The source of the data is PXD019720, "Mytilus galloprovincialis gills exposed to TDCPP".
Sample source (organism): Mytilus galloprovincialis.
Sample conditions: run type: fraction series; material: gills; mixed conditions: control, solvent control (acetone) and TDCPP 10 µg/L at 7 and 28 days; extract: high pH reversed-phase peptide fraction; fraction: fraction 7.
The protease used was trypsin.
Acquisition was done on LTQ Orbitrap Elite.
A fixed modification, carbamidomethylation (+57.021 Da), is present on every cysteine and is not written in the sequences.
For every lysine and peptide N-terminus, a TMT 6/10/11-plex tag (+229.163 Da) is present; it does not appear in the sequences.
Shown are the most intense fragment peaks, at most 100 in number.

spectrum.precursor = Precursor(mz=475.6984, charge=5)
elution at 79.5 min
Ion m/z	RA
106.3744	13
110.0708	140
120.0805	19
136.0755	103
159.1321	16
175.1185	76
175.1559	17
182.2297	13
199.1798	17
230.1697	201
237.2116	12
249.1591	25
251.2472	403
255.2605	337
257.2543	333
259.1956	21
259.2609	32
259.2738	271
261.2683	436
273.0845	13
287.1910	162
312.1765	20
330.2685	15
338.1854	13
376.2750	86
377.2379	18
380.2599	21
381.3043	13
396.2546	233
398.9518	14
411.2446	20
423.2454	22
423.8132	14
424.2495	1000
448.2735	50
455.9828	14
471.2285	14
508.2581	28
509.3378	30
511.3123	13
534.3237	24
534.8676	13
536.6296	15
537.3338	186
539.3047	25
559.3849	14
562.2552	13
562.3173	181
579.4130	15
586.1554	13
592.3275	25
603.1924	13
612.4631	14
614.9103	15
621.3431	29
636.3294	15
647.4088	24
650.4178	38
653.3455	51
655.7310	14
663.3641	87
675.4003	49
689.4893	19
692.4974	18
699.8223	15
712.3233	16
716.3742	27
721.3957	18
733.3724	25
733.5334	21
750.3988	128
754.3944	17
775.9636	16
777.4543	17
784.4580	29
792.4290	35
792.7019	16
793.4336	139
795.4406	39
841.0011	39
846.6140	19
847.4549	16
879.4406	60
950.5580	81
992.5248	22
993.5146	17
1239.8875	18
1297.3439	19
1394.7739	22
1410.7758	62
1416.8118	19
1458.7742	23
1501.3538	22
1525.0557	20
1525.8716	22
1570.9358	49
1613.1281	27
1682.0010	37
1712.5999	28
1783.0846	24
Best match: GHILYNKEDIKK, very high
Molecular formula: C98[13C]16H188N22[15N]4O27; Theoretical neutral mass: 2373.4555 Da; Intensity explained: 36%; Backbone bonds with an ion: 7 of 11; Protein match: p24 family protein delta-1 (MGAL_10B083704, A0A8B6EG22); Position in protein: 66-77; Protein's organism: Mytilus galloprovincialis; Observed mass: 2373.456 Da; Order not fixed by the main ion series: Y5-D9
Fragment matches: 424.2495 b2, 396.2546 a2, 230.1697 tag ion, 537.3338 b3, 287.1910 b1, 110.0708 Imm-H, 136.0755 Imm-Y, 376.2750 y1, 650.4178 b4, 509.3378 a3, 716.3742 NKED internal, 733.5334 y2, 259.1956 a1, 846.6140 y3, 423.8132 y3^2